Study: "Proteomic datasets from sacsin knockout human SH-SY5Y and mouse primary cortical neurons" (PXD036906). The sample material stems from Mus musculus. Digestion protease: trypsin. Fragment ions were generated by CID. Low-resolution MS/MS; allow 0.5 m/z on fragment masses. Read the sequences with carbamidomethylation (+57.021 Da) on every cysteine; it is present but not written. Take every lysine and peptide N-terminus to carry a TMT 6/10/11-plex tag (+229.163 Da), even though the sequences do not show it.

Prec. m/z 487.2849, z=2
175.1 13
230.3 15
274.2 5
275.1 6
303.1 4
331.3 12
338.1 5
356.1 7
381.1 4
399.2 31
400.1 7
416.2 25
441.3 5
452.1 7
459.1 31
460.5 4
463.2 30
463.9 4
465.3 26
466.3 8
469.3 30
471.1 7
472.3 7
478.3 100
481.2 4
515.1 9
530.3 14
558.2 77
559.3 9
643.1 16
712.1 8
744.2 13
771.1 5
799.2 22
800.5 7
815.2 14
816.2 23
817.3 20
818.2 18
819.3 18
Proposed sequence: TQVPGSR (confident, 98%)
PTMs: only the fixed ones; Formula: C38[13C]4H73N12[15N]O13; Calculated mass: 972.5555 Da; Matched intensity: 51%; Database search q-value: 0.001; Protein match: Adenomatous polyposis coli protein 2 (Apc2, Q9Z1K7); Protein positions: 1612-1618
Fragment ions: 175.1 is y1 | 416.2 is y4 | 515.1 is y5 | 643.1 is y6 | 331.3 is b1 | 459.1 is b2 | 558.2 is b3 | 712.1 is b5 | 799.2 is b6 | 441.3 is b2-H2O | 303.1 is a1 | 530.3 is a3 | 478.3 is parent-H2O 2+ | 559.3 is b3 13C